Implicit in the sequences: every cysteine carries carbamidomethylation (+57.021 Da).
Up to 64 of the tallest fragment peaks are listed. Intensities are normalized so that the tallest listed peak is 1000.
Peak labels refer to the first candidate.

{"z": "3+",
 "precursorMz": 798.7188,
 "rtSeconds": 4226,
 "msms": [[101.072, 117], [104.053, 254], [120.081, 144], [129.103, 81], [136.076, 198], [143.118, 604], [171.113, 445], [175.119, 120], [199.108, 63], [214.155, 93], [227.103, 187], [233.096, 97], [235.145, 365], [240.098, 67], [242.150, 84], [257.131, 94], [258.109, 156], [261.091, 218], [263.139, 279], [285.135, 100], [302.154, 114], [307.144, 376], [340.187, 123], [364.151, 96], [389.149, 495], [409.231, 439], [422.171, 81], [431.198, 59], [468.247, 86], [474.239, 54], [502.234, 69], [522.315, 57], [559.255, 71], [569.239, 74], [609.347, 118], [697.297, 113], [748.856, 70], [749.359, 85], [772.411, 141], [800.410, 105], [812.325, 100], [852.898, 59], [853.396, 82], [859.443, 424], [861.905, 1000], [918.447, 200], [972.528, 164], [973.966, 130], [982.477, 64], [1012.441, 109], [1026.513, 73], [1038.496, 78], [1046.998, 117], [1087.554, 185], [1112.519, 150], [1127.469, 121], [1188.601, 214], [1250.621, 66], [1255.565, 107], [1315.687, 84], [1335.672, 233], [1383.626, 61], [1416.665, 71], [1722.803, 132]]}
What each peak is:
y14(2+): 861.905
a2: 143.118
internal MEQ: 389.149
b2: 171.113
y2: 307.144
immonium M: 104.053
internal ME: 261.091
y15(2+): 918.447
internal PE: 227.103
internal EQ: 258.109
y18(2+): 1112.519
immonium F: 120.081
y14: 1722.803
y16-17(2+): 973.966
internal IPE: 340.187
y9: 1127.469
immonium Q: 101.072
y17(2+): 1046.998
b3: 302.154
y5: 697.297
y8: 1012.441
y10: 1255.565
y6: 812.325
internal ME-28: 233.096
internal QI-28: 214.155
internal EQIP: 468.247
y12(2+) isotope: 749.359
internal QI: 242.150
y14-17(2+): 853.396
y1-18: 129.103
y3: 422.171
y4: 569.239
b5: 559.255
y12(2+): 748.856
internal MEQI: 502.234
internal EQ-18: 240.098
y16(2+): 982.477
internal PE-28: 199.108
y11: 1383.626
y14-18(2+): 852.898
b4: 431.198
Ranking:
- AVMEQIPEIQKDSLDQFDCK	99%
Source protein: Exportin-5 (XPO5, Q9HAV4)
Species: Homo sapiens
Order not shown by the fragments: A1-V2, P7-E8, S13-L14, C19-K20

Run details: The material is from Homo sapiens. Sample details: material: bladder tissue; method: LC-MS/MS, Q Exactive HF. The peptides result from digestion with trypsin. Tandem mass spectra were obtained by HCD.